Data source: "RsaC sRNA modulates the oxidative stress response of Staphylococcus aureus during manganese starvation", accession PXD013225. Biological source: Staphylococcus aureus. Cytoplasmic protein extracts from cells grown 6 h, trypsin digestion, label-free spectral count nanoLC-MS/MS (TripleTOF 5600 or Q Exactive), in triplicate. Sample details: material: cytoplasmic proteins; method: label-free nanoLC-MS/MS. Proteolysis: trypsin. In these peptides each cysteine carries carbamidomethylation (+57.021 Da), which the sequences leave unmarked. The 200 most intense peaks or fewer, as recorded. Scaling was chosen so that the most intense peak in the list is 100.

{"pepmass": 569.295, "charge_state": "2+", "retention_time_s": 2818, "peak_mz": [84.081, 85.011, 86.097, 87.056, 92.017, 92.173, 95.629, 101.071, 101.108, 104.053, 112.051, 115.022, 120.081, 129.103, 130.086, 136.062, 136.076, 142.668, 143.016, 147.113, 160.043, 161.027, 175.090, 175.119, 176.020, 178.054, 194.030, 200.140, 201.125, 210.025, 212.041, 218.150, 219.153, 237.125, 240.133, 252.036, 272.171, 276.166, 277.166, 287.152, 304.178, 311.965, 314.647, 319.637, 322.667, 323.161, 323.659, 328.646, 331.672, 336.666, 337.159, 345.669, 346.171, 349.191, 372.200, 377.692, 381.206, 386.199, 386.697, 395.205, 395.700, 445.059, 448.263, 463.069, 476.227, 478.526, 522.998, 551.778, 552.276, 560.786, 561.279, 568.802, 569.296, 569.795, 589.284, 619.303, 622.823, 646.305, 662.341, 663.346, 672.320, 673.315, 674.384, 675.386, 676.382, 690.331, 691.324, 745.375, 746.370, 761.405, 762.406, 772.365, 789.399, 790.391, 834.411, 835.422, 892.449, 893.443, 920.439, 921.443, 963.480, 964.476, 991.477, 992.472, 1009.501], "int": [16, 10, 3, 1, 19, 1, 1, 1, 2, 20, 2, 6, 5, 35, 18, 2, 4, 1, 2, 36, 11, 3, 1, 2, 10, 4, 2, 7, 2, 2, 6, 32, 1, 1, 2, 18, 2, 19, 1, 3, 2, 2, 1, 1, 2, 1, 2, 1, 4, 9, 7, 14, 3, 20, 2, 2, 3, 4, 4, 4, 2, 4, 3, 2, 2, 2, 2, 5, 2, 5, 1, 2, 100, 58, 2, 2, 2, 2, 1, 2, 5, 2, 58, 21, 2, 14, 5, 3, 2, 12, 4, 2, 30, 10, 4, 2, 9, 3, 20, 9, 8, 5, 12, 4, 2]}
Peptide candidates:
#1 FRGNNTVMAK - very strong, 99%
Calculated monoisotopic mass: 1136.5761 Da; Explained intensity: 64%; Cleavages seen: 7 of 9; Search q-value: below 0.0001; Protein: DNA-directed RNA polymerase subunit beta (rpoB, Q932F8); Position in protein: 595-604; Protein's organism: Staphylococcus aureus; Observed mass: 1136.575 Da; Order taken from the database: F1-R2, G3-N4
Matched peaks: [(84.081, "imm(K-NH3)"), (87.056, "imm(N)"), (101.108, "imm(K)"), (104.053, "imm(M)"), (120.081, "imm(F)"), (129.103, "y1-H2O"), (130.086, "y1-NH3"), (147.113, "y1"), (200.140, "y2-H2O"), (201.125, "y2-NH3"), (218.150, "y2"), (219.153, "y2 13C"), (287.152, "b2-NH3"), (304.178, "b2"), (336.666, "b6-H2O++"), (337.159, "b6-NH3++"), (345.669, "b6++"), (346.171, "b6++ 13C"), (349.191, "y3"), (386.199, "b7-H2O++"), (395.205, "b7++"), (448.263, "y4"), (560.786, "p-NH3++"), (569.296, "p++"), (569.795, "p++ 13C"), (589.284, "b5"), (662.341, "a6"), (663.346, "y6"), (672.320, "b6-H2O"), (690.331, "b6"), (761.405, "a7"), (762.406, "a7 13C"), (789.399, "b7"), (834.411, "y8"), (892.449, "a8"), (920.439, "b8"), (921.443, "b8 13C"), (963.480, "a9"), (964.476, "a9 13C"), (991.477, "b9"), (992.472, "b9 13C")]